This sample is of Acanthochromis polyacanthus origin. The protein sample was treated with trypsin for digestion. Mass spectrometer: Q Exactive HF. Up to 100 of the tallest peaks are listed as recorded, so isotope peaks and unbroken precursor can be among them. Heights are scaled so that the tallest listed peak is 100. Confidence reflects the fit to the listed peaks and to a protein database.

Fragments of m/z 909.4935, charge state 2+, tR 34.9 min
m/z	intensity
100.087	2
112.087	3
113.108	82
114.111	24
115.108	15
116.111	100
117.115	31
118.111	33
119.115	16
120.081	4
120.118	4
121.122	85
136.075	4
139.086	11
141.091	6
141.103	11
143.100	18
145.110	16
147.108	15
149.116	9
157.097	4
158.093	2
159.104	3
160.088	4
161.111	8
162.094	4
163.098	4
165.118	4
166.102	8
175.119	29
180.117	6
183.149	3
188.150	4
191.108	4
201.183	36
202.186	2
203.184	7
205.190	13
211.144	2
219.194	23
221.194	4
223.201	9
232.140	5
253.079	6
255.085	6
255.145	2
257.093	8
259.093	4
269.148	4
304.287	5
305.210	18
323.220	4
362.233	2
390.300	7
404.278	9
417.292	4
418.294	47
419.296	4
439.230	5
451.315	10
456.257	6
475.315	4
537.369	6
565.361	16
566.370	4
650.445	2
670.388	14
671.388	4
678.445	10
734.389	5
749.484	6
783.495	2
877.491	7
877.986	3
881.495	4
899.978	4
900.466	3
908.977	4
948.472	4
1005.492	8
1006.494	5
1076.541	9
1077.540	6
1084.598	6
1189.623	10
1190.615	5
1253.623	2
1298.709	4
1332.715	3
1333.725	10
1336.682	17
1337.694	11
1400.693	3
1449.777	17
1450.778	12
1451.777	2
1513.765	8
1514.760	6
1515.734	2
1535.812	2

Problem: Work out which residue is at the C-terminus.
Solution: The residue is arginine (R).

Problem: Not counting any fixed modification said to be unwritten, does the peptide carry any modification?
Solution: Yep: an iTRAQ 8-plex tag on the N-terminus and oxidation on M12.

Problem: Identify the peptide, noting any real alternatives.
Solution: (itraq8)-LFLAGYDLTPTM(ox)R
Probability: 99%
Next best: none found

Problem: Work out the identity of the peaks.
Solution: tag reporter = 116.111, tag reporter = 121.122, tag reporter = 113.108, b1 = 418.294, tag reporter = 118.111, tag reporter = 117.115, y1 = 175.119, tag reporter = 114.111, cleaved tag = 305.210, y12-CH4SO = 1336.682, b2 = 565.361, tag reporter = 119.115, tag reporter = 115.108, y6-CH4SO = 670.388, y12-CH4SO isotope = 1337.694, b3 = 678.445, y11-CH4SO = 1189.623, y10-CH4SO = 1076.541, y9-CH4SO = 1005.492, a1 = 390.300, precursor-CH4SO²⁺ = 877.491, b7 = 1084.598, y10-CH4SO isotope = 1077.540, a2 = 537.369, y4-CH4SO = 456.257, b4 = 749.484, y9-CH4SO isotope = 1006.494, y6 = 734.389, b1 isotope = 419.296, tag reporter = 120.118, immonium Y = 136.075, b2 isotope = 566.370, y8-CH4SO = 948.472, b9 = 1298.709, y6-CH4SO isotope = 671.388, precursor-CH4SO²⁺ isotope = 877.986, y12 = 1400.693, immonium R-NH3 = 112.087, y1-NH3 = 158.093, a3 = 650.445, y11 = 1253.623